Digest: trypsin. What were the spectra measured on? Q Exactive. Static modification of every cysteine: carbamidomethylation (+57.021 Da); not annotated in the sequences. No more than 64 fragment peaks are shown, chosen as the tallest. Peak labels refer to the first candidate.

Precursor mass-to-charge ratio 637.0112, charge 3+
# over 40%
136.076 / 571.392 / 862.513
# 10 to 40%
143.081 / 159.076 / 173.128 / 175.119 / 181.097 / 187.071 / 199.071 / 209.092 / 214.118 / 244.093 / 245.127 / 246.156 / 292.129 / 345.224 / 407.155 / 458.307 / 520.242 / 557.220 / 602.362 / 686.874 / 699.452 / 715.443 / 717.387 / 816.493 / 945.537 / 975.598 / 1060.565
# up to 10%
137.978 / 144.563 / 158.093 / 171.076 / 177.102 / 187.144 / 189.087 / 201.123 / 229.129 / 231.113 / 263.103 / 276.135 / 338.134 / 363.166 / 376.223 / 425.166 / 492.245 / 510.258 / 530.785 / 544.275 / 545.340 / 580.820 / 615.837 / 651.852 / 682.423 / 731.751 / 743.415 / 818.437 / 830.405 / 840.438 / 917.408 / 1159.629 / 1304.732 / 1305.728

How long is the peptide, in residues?
Residues: 17.

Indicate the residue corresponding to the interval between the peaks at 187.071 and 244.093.
Taking the difference yields 57.022, in agreement with glycine (G), residue mass 57.021.

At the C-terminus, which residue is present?
It is arginine (R).

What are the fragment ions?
{"y1": 175.119, "y2": 246.156, "y3": 345.224, "y4": 458.307, "y5": 571.392, "y6": 699.452, "y7": 862.513, "y8": 975.598, "y11": 1304.732, "b2": 187.071, "b3": 244.093, "y1-NH3": 158.093, "y2-NH3": 229.129, "y6-NH3": 682.423, "b9-NH3": 917.408, "a2": 159.076, "AGF internal": 276.135, "YQ internal": 292.129, "NTIY internal": 492.245, "Imm-Y": 136.076, "y11 M+1": 1305.728}

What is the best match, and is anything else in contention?
DAGFTLNNTIYQLLVAR, probability 0.99

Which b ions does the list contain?
b2 and b3.

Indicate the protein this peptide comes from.
Calpain 2, (m/II) large subunit b (capn2b, A0A8P4K4G3), residues 643 to 659 (not unique: other genes encoding it, 1).